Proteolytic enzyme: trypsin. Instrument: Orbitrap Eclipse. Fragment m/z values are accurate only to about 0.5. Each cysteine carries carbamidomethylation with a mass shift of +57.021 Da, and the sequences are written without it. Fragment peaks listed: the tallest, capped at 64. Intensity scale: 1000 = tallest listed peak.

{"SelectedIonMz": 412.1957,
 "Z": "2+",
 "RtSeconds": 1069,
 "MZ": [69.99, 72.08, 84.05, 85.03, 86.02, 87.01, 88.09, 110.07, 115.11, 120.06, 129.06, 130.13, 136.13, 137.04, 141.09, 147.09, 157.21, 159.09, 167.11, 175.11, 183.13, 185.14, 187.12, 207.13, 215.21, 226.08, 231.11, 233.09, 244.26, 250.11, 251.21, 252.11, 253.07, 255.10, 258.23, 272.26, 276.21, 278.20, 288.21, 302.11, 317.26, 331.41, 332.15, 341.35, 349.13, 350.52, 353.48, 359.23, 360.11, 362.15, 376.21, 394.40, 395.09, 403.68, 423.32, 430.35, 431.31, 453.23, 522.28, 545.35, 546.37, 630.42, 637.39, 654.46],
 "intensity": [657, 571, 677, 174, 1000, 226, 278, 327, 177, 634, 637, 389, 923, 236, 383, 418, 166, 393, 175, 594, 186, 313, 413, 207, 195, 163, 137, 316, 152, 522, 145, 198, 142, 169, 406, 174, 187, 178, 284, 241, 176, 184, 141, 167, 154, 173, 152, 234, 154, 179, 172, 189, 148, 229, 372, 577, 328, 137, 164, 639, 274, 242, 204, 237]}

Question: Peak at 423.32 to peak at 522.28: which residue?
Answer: The residue mass of valine (V) is 99.07, which matches the gap of 98.96.

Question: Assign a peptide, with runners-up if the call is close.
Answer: ADDVFEK (99%)

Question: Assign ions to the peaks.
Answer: 147.09 y1 +K | 276.21 y2 +E | 423.32 y3 +F | 522.28 y4 +V | 637.39 y5 +D | 187.12 b2 +AD | 302.11 b3 +D | 129.06 y1-H2O | 159.09 a2 | 72.08 V immonium | 120.06 F immonium

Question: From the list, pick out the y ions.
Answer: y1, y2, y3, y4 and y5.